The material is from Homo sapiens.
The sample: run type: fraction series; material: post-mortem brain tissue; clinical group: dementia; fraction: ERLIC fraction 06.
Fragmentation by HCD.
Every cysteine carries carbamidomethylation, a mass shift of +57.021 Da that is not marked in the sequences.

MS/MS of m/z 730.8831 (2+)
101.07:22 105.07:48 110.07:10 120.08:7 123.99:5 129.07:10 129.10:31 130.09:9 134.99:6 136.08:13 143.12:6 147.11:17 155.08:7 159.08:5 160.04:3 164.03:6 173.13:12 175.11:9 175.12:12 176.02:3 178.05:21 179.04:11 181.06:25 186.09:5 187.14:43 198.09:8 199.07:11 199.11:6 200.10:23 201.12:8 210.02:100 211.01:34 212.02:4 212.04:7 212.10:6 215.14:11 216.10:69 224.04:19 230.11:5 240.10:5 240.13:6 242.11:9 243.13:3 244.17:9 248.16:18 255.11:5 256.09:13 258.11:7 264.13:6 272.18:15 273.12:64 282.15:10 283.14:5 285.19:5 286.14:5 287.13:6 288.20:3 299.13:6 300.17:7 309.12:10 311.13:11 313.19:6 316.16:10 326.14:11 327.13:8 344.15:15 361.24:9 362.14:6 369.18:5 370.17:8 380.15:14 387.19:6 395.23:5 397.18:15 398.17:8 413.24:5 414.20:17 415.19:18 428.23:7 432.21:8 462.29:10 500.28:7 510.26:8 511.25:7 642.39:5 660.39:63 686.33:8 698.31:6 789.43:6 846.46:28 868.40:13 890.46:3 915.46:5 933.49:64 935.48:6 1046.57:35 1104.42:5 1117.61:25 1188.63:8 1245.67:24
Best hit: SQGAALSGEPTTLTK
Confidence in the match: very high, 99%
Next best: none
Modifications: none; Calculated monoisotopic mass: 1459.7518 Da; Precursor mass error: -0.1 ppm; Protein: Protein O-GlcNAcase (OGA, O60502); Location: 439-453; Protein's organism: Homo sapiens; Residues the ladder does not order: S1-Q2, P10-T11
Assigned peaks: [(101.07, "immonium Q"), (129.07, "int GA"), (129.10, "y1-H2O"), (130.09, "y1-NH3"), (147.11, "y1"), (173.13, "int LS-CO"), (186.09, "int QG"), (187.14, "int TL-CO"), (198.09, "b2-H2O"), (199.07, "b2-NH3"), (199.11, "int PT"), (200.10, "int GAA"), (201.12, "int LS"), (215.14, "int TL"), (216.10, "b2"), (248.16, "y2"), (255.11, "b3-H2O"), (256.09, "b3-NH3"), (273.12, "b3"), (313.19, "int GAAL"), (316.16, "a4"), (326.14, "b4-H2O"), (327.13, "b4-NH3"), (344.15, "b4"), (361.24, "y3"), (397.18, "b5-H2O"), (398.17, "b5-NH3"), (413.24, "int PTTL"), (415.19, "b5"), (462.29, "y4"), (510.26, "b6-H2O"), (511.25, "b6-NH3"), (642.39, "y6-H2O"), (660.39, "y6"), (789.43, "y7"), (846.46, "y8"), (933.49, "y9"), (1046.57, "y10"), (1117.61, "y11"), (1245.67, "y13")]